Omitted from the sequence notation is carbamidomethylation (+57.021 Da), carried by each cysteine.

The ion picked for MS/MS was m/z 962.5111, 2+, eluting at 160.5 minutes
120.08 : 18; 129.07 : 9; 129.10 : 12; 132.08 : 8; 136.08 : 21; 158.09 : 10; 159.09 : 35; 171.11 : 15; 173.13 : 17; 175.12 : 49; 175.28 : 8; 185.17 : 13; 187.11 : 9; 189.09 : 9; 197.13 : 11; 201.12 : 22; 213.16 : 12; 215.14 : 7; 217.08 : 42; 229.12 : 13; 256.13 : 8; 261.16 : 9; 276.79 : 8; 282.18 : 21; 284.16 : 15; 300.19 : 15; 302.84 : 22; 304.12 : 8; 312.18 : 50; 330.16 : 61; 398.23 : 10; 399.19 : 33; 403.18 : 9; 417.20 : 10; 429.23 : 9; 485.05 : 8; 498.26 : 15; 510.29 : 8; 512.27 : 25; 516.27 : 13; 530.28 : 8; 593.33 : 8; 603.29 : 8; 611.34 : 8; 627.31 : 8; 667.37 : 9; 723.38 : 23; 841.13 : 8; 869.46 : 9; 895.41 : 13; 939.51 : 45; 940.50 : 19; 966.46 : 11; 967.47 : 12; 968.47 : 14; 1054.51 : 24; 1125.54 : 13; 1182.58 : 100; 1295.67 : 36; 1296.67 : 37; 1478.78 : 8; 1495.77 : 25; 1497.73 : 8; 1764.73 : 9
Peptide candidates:
1. TDIVSLLGADANSLLEHR (secure)
Mods: none
Theoretical neutral mass: 1923.0062 Da
Mass error: +0.8 ppm
Bond coverage: 9 of 17
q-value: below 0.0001
Source protein: Fructose-bisphosphate aldolase class 1 (fbaB, B4EYA6)
Residues: 2-19
Order not fixed by the main ion series: T1-D2, G8-D10, A11-E16
Fragment assignments:
120.08 : 18 unassigned; 129.07 : 9 internal-GA; 129.10 : 12 unassigned; 132.08 : 8 unassigned; 136.08 : 21 unassigned; 158.09 : 10 y1-NH3; 159.09 : 35 unassigned; 171.11 : 15 internal-LG; 173.13 : 17 internal-SL-CO; 175.12 : 49 y1; 175.28 : 8 unassigned; 185.17 : 13 internal-IV-CO; 187.11 : 9 internal-VS; 189.09 : 9 a2; 197.13 : 11 unassigned; 201.12 : 22 internal-SL; 213.16 : 12 internal-IV; 215.14 : 7 unassigned; 217.08 : 42 b2; 229.12 : 13 internal-DI; 256.13 : 8 unassigned; 261.16 : 9 unassigned; 276.79 : 8 unassigned; 282.18 : 21 internal-IVS-H2O; 284.16 : 15 unassigned; 300.19 : 15 internal-IVS; 302.84 : 22 unassigned; 304.12 : 8 unassigned; 312.18 : 50 y2; 330.16 : 61 b3; 398.23 : 10 unassigned; 399.19 : 33 unassigned; 403.18 : 9 unassigned; 417.20 : 10 unassigned; 429.23 : 9 b4; 485.05 : 8 unassigned; 498.26 : 15 b5-H2O; 510.29 : 8 unassigned; 512.27 : 25 unassigned; 516.27 : 13 b5; 530.28 : 8 unassigned; 593.33 : 8 unassigned; 603.29 : 8 unassigned; 611.34 : 8 b6-H2O; 627.31 : 8 unassigned; 667.37 : 9 unassigned; 723.38 : 23 unassigned; 841.13 : 8 unassigned; 869.46 : 9 unassigned; 895.41 : 13 unassigned; 939.51 : 45 y8; 940.50 : 19 unassigned; 966.46 : 11 unassigned; 967.47 : 12 unassigned; 968.47 : 14 unassigned; 1054.51 : 24 unassigned; 1125.54 : 13 unassigned; 1182.58 : 100 y11; 1295.67 : 36 y12; 1296.67 : 37 y12 M+1; 1478.78 : 8 unassigned; 1495.77 : 25 y14; 1497.73 : 8 unassigned; 1764.73 : 9 unassigned

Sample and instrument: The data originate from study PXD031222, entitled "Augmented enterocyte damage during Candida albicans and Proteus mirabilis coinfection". The study covers Candida albicans and Proteus mirabilis HI4320. Conditions of this sample: strain: HI4320; medium: KBM cell culture medium; treatment: none (unconditioned medium); time: 5 h. Peptides were generated by digestion with trypsin. Analysis was carried out on Q Exactive HF.